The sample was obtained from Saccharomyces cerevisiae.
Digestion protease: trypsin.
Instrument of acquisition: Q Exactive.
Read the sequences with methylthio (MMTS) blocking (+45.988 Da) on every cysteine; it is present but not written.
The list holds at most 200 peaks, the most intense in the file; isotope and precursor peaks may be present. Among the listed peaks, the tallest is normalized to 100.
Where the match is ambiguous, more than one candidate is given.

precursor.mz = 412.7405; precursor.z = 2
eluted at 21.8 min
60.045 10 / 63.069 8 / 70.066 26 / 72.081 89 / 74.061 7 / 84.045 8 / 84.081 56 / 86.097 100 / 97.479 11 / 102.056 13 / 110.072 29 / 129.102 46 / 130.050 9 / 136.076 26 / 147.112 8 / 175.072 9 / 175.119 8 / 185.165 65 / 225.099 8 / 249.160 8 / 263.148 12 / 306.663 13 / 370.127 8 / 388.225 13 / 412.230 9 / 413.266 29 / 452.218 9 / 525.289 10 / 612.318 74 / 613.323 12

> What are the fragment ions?
- S immonium, 60.045
- V immonium, 72.081
- L/I immonium, 86.097
- H immonium, 110.072
- y1, 175.119
- a2, 185.165
- int SH, 225.099
- y4^2+, 263.148
- y5^2+, 306.663
- y3, 388.225
- y4, 525.289
- y5, 612.318
- y5 M+1, 613.323

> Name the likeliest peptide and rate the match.
VISHNVR
ID confidence: 90%

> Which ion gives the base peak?
m/z 86.097: L/I immonium, the immonium ion of leucine or isoleucine.

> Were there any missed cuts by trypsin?
The peptide contains none.

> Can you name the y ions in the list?
y1, y3, y4 and y5.